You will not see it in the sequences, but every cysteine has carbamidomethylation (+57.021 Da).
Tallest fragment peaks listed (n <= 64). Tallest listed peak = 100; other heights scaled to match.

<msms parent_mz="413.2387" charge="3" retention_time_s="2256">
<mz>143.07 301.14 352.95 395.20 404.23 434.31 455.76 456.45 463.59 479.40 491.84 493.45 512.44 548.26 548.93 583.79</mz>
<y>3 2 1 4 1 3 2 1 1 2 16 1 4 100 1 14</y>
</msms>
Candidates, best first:
  AAIDIFKGFGAK (prob. 0.90)
Chemical formula: C59H92N14O15; Theoretical neutral mass: 1236.6867 Da; Mass error: +6.1 ppm; Backbone bonds with an ion: 4 of 11; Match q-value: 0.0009; Source protein: D-lactate dehydrogenase (ldhD, Q88VJ2); Residues: 159-170; Taxon: Lactiplantibacillus plantarum
Peak annotations:
m/z 143.07: b2
m/z 434.31: y8++
m/z 491.84: y9++
m/z 548.26: y10++
m/z 583.79: y11++

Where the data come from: The sample material stems from Lactiplantibacillus plantarum WCFS1. The sample: strain: WCFS1; material: culture supernatant proteins; medium: chemically defined medium; extract: TCA precipitation, SDS-PAGE gel slices; genotype: lgt deletion mutant; fraction: gel slice 5. The digestion used trypsin. Setup: LTQ Orbitrap, CID. MS2 resolution: low (0.5 m/z tolerance).